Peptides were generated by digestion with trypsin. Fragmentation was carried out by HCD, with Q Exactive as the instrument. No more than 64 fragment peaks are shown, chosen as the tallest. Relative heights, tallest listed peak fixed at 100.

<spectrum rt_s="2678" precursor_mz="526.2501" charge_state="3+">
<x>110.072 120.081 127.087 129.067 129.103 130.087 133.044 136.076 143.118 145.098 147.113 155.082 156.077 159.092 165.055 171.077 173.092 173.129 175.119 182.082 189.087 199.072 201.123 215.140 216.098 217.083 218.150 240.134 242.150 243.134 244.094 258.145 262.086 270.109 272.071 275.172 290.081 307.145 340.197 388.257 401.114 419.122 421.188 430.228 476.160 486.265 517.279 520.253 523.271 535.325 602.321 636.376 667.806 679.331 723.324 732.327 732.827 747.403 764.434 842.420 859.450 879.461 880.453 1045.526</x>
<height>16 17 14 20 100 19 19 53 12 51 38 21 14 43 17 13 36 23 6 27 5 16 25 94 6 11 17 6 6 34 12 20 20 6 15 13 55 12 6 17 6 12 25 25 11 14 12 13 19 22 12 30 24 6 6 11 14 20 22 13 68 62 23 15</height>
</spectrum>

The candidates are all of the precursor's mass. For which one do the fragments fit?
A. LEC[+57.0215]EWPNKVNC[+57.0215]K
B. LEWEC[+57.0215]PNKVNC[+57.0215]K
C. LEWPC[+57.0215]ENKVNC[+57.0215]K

Option A, LEC[+57.0215]EWPNKVNC[+57.0215]K.

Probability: 0.99
Peak annotations: 129.103 (y1-H2O), 130.087 (y1-NH3), 133.044 (imm. C(cam)), 147.113 (y1), 159.092 (imm. W), 215.140 (a2), 243.134 (b2), 307.145 (y2), 340.197 (internal PNK), 401.114 (internal EC[+57.0215]E-H2O), 419.122 (internal EC[+57.0215]E), 421.188 (y3), 430.228 (y7(2+)), 476.160 (internal C[+57.0215]EW), 520.253 (y4), 523.271 (y8(2+)), 667.806 (y10(2+)), 723.324 (y11-H2O(2+)), 732.327 (y11(2+)), 732.827 (y11(2+) isotope), 842.420 (y7-NH3), 859.450 (y7), 1045.526 (y8)